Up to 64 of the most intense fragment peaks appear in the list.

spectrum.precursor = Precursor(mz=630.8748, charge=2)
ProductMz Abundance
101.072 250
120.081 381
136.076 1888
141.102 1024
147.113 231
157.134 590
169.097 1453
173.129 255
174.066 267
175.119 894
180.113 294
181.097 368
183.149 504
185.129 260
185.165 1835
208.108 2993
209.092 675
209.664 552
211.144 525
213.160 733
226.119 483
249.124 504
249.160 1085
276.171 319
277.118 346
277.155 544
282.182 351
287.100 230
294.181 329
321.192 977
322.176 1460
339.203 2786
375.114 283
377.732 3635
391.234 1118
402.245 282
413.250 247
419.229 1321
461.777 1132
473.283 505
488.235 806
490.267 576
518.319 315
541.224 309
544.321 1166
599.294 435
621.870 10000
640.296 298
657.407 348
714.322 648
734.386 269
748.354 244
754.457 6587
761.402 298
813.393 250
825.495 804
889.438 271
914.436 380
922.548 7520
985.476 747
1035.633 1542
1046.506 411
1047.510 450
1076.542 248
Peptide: QPIPAPLAAQVR 0.99
PTMs: none; Theoretical neutral mass: 1259.7350 Da; Error: +0.0 ppm; Explained intensity: 74%; Bonds covered: 9 of 11; From protein: PilJ protein (pilJ, P73173); Order not fixed by the main ion series: Q1-P2, Q10-V11
Interpreted peaks:
* 621.87 = prec-18(2+)
* 922.55 = y9
* 754.46 = y7
* 377.73 = y7(2+)
* 208.11 = b2-18
* 339.20 = b3
* 1035.63 = y10
* 322.18 = b3-17
* 169.10 = int(PA)
* 419.23 = b4-17
* 544.32 = y5
* 461.78 = y9(2+)
* 141.10 = int(PA-28)
* 321.19 = b3-18
* 175.12 = y1
* 825.50 = y8
* 209.09 = b2-17
* 157.13 = int(LA-28)
* 490.27 = b5-17
* 211.14 = int(PI)
* 473.28 = y4
* 183.15 = int(PI-28)
* 226.12 = b2
* 282.18 = int(IPA)
* 657.41 = y6
* 518.32 = y10(2+)
* 402.25 = y3
* 185.13 = int(LA)
* 101.07 = a1
* 413.25 = y8(2+)

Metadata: The sample analysed here came from Synechocystis sp. PCC 6803 substr. GT-I. Experimental condition: strain: PCC 6803 substrain GT-I; material: cells; medium: BG-11; setting: turbidostat photobioreactor, artificial day-night light regime, 7% CO2. The protease here was trypsin. Spectra were recorded on Q Exactive HF using HCD fragmentation.